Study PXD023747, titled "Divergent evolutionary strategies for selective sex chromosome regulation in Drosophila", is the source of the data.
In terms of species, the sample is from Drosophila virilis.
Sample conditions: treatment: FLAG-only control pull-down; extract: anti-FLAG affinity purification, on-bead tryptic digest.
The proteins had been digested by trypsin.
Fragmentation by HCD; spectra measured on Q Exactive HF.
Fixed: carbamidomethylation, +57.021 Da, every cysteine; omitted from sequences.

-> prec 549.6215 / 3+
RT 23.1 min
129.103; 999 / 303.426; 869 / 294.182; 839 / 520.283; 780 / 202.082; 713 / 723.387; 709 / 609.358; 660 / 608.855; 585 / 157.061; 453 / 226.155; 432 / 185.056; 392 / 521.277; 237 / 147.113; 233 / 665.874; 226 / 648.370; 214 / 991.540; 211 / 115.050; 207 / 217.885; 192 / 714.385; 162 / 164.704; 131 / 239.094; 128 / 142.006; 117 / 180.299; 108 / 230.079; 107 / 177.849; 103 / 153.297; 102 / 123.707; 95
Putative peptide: SNDNPKSQKKPEFK
Confidence: confident, 99%
Mass error: +0.2 ppm
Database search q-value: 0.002
Observed mass: 1645.843 Da
Residues the ladder does not order: S1-N2, P5-K6, S7-K9, P11-E12
Marked peaks: y1 (147.113), y2 (294.182), y4 (520.283), y5 (648.370), y8 (991.540), y10²⁺ (608.855), y11²⁺ (665.874), y12²⁺ (723.387), b2 (202.082), y1-H2O (129.103), y12-H2O²⁺ (714.385), b2-NH3 (185.056), internal PK (226.155), y10²⁺ 13C (609.358)